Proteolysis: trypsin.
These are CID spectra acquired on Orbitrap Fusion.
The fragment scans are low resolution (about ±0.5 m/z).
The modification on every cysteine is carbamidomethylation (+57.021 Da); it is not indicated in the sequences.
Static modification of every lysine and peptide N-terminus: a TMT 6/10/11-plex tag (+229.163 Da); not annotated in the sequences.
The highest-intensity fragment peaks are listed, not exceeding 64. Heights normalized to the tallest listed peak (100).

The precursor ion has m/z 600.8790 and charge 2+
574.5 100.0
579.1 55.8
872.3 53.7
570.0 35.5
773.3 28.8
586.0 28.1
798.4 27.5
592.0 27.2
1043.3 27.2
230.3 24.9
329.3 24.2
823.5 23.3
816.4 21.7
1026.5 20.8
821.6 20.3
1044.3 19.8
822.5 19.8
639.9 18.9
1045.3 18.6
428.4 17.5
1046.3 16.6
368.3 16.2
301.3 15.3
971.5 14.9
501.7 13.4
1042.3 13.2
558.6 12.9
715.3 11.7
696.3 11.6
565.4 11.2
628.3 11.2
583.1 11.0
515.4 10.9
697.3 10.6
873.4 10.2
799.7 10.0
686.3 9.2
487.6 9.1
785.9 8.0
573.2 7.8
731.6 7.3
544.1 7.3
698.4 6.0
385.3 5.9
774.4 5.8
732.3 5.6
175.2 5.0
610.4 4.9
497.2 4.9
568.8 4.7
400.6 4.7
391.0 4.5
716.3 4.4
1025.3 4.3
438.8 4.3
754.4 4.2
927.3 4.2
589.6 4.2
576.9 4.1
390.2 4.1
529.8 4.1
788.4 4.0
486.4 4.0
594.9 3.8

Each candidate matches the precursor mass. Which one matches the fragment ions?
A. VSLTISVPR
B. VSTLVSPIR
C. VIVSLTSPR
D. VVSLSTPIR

VVSLSTPIR, listed as D. b and y ions with a match: 6 for A, 7 for B, 7 for C and 14 for D.

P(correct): 99%
Peak labels:
- y8+, 872.3
- y7+, 773.3
- b6-H2O+, 798.4
- p-H2O++, 592.0
- b1+, 329.3
- b6+, 816.4
- b8+, 1026.5
- b2+, 428.4
- a1+, 301.3
- b5+, 715.3
- b4+, 628.3
- b3+, 515.4
- y8+ isotope, 873.4
- y6+, 686.3
- y5+, 573.2
- y3+, 385.3
- y7+ isotope, 774.4
- y1+, 175.2
- b4-H2O+, 610.4
- b3-H2O+, 497.2
- b5+ isotope, 716.3
- a6+, 788.4
- y4+, 486.4